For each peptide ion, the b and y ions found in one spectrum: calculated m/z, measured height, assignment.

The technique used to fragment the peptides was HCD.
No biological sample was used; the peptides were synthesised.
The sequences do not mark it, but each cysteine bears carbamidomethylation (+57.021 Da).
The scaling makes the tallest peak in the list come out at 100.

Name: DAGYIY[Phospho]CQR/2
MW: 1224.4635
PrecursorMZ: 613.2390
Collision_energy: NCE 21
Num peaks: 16
175.119 5 y1
187.071 13 b2
244.093 23 b3
303.178 2 y2
407.156 48 b4
410.165 14 y5^2
463.208 12 y3
491.696 37 y6^2
520.207 77 y7^2
555.726 9 y8^2
706.238 99 y4
763.270 4 b6
819.322 100 y5
982.385 11 y6
1039.407 19 y7
1051.359 2 b8

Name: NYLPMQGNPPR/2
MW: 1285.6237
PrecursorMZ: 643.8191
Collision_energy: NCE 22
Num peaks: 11
278.114 28 b2
369.224 9 y3
391.198 50 b3
448.724 27 y8^2
505.266 22 y9^2
540.289 4 y5
668.347 3 y6
799.388 2 y7
896.441 100 y8
918.414 2 b8
1009.525 11 y9

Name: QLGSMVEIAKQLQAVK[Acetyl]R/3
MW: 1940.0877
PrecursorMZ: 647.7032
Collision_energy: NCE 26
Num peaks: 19
175.119 3 y1
242.150 9 b2
345.224 3 y2
444.293 5 y3
506.817 10 y8^2
515.330 12 y4
542.335 16 y9^2
598.877 19 y10^2
643.389 21 y5
663.399 66 y11^2
712.933 57 y12^2
756.473 12 y6
778.453 21 y13^2
821.969 10 y14^2
850.480 100 y15^2
884.531 10 y7
907.022 8 y16^2
1012.626 2 y8
1083.663 2 y9

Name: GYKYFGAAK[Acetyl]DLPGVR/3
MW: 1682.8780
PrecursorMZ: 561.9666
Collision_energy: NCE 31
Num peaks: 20
175.119 9 y1
214.634 17 y4^2
271.176 2 y5^2
331.209 9 y3
349.187 2 b3
413.743 8 y7^2
428.262 100 y4
512.250 8 b4
541.346 46 y5
656.373 74 y6
659.319 9 b5
716.340 5 b6
732.404 4 y13^2
787.377 16 b7
826.478 20 y7
858.414 15 b8
897.515 7 y8
1025.574 2 y10
1028.520 2 b9
1143.547 14 b10

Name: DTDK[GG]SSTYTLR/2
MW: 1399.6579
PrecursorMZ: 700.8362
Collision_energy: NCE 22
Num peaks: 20
175.119 15 y1
217.082 4 b2
288.203 10 y2
389.251 23 y3
535.285 39 y8^2
552.314 17 y4
574.247 40 b4
592.799 65 y9^2
643.323 37 y10^2
653.362 17 y5
661.279 19 b5
740.394 53 y6
748.311 6 b6
827.426 100 y7
849.358 7 b7
1012.422 12 b8
1069.564 12 y8
1113.469 7 b9
1184.591 6 y9
1226.554 11 b10

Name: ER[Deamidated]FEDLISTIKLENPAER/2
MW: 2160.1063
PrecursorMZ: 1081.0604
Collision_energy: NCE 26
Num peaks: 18
175.119 36 y1
472.251 42 y4
586.294 60 y5
678.273 12 b5
715.337 35 y6
742.428 36 y13^2
791.357 13 b6
799.941 10 y14^2
828.421 60 y7
864.462 12 y15^2
904.441 16 b7
937.997 99 y16^2
956.516 92 y8
1016.539 28 y17^2
1069.600 19 y9
1170.648 17 y10
1257.680 100 y11
1370.764 43 y12